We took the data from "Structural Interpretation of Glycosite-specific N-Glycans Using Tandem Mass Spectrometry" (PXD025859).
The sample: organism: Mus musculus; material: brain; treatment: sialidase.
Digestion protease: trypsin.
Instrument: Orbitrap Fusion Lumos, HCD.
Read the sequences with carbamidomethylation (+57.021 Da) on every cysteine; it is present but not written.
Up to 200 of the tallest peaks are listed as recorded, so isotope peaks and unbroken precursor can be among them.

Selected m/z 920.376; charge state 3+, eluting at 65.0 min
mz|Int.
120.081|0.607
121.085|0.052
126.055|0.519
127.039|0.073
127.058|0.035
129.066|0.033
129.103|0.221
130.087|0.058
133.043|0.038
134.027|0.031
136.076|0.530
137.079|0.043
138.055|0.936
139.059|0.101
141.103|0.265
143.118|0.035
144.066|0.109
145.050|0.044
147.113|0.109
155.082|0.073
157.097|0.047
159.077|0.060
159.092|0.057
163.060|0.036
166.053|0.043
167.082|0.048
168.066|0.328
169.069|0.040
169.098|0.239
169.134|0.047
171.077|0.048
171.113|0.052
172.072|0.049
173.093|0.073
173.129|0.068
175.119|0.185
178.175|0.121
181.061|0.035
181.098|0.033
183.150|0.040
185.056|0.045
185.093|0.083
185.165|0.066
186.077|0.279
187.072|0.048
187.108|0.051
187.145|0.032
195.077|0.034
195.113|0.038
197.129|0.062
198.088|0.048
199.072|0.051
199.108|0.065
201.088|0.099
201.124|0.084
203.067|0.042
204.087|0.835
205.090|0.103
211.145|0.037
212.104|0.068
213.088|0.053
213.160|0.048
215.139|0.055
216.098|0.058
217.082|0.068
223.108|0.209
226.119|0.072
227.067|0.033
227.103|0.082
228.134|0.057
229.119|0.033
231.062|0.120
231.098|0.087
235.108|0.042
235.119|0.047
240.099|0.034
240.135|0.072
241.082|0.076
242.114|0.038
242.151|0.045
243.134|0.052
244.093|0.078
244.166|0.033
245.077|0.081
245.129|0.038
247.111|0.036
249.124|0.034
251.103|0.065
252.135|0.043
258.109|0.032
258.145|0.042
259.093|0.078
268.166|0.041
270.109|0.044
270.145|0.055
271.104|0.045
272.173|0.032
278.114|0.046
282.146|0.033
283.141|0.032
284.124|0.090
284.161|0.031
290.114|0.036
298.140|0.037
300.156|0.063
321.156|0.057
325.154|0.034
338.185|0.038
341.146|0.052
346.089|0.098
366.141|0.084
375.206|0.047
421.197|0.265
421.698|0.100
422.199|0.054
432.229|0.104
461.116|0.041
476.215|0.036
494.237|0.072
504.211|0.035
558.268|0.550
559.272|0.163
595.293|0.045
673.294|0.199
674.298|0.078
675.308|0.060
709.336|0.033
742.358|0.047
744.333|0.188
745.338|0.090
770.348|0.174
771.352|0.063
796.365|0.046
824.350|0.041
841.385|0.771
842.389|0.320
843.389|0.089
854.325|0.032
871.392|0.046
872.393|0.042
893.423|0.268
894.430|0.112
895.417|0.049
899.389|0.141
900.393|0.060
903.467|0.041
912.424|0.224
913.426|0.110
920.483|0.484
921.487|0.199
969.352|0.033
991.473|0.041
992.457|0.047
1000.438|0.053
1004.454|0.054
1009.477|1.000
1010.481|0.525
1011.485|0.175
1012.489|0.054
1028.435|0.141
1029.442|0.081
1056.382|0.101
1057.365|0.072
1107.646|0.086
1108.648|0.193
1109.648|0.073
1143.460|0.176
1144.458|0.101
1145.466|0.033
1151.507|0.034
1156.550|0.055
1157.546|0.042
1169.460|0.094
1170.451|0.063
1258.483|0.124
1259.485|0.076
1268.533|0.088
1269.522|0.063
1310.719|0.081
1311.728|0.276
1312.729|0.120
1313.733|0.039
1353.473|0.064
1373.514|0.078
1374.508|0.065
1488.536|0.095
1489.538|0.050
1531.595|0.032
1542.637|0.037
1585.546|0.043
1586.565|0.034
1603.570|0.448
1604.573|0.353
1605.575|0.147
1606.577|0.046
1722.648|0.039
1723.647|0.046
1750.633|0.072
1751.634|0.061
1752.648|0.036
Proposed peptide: SYSRFEEEDDDDDFPAPADGYYR (confidence 0.99)
Modified residues: none | Calculated monoisotopic mass: 2758.0943 Da | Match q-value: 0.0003 | Observed mass: 2758.106 Da | Order taken from the database: S1-Y2, S3-R4, G20-Y21
Fragment annotation:
120.081	F immonium
121.085	F immonium 13C
136.076	Y immonium
137.079	Y immonium 13C
141.103	int. PA-CO
159.077	int. AD-CO
169.098	int. PA
175.119	y1
187.072	int. AD
203.067	int. DD-CO
217.082	int. ED-CO
223.108	a2
227.067	int. ED-H2O
231.062	int. DD
231.098	int. EE-CO
240.135	int. APA
241.082	int. EE-H2O
244.093	int. ADG
245.077	int. ED
245.129	int. FP
251.103	b2
259.093	int. EE
284.124	int. PAD
321.156	b5 2+
338.185	y2
341.146	int. PADG
346.089	int. DDD
421.197	y7 2+
421.698	y7 2+ 13C
422.199	y7 2+ 13C2
461.116	int. DDDD
494.237	b4
504.211	int. PADGY
558.268	y4
559.272	y4 13C
673.294	y5
674.298	y5 13C
742.358	a6
744.333	y6
745.338	y6 13C
770.348	b6
771.352	b6 13C
841.385	y7
842.389	y7 13C
843.389	y7 13C2
871.392	a7
872.393	a7 13C
899.389	b7
900.393	b7 13C
912.424	y8
913.426	y8 13C
991.473	y9-H2O
992.457	y9-NH3
1000.438	a8
1009.477	y9
1010.481	y9 13C
1011.485	y9 13C2
1012.489	y9 13C3
1028.435	b8
1029.442	b8 13C
1143.460	b9
1144.458	b9 13C
1145.466	b9 13C2
1156.550	y10
1157.546	y10 13C
1258.483	b10
1259.485	b10 13C
1373.514	b11
1374.508	b11 13C
1488.536	b12
1489.538	b12 13C
1585.546	b13-H2O
1603.570	b13
1604.573	b13 13C
1605.575	b13 13C2
1606.577	b13 13C3
1722.648	a14
1723.647	a14 13C
1750.633	b14
1751.634	b14 13C
1752.648	b14 13C2